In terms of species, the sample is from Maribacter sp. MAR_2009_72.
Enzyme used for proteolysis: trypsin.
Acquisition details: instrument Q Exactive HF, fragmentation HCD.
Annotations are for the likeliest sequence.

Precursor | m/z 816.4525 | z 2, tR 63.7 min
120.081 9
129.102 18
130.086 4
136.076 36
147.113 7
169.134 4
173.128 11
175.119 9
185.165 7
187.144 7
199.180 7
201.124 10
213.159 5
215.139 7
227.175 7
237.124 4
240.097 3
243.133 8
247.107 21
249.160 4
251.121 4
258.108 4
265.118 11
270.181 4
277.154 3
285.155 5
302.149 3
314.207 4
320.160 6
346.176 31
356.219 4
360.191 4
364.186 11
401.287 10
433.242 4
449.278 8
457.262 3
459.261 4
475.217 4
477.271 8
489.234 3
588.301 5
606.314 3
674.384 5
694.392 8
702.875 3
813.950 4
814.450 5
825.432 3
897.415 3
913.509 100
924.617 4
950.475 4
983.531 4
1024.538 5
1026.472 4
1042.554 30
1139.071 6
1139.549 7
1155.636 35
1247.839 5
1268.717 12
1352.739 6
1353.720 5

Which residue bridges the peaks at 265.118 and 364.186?
The residue mass of valine (V) is 99.068, which matches the gap of 99.068.

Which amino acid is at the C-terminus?
Arginine, i.e. R.

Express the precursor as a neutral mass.
A neutral mass of 1630.890 Da follows from (m/z − 1.00728) × 2.

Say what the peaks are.
136.076 → imm(Y)
173.128 → internal-TV-CO
175.119 → y1
185.165 → internal-VI-CO
199.180 → internal-IL-CO
201.124 → internal-TV
213.159 → internal-VI
215.139 → internal-LE-CO
227.175 → internal-IL
237.124 → a2
243.133 → internal-LE
247.107 → b2-H2O
265.118 → b2
314.207 → internal-TVI
346.176 → b3-H2O
356.219 → internal-ILE
364.186 → b3
401.287 → y3
449.278 → a4
457.262 → y9 2+
459.261 → b4-H2O
477.271 → b4
674.384 → y6
913.509 → y9
1024.538 → y10-H2O
1042.554 → y10
1155.636 → y11
1268.717 → y12

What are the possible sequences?
* YTVILEPAASADLLR (confidence 0.99)

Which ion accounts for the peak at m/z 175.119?
The signal at m/z 175.119 corresponds to y1, namely the last residue (R), charge 1+.

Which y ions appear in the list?
y1, y3, y6, y9, y10, y11 and y12.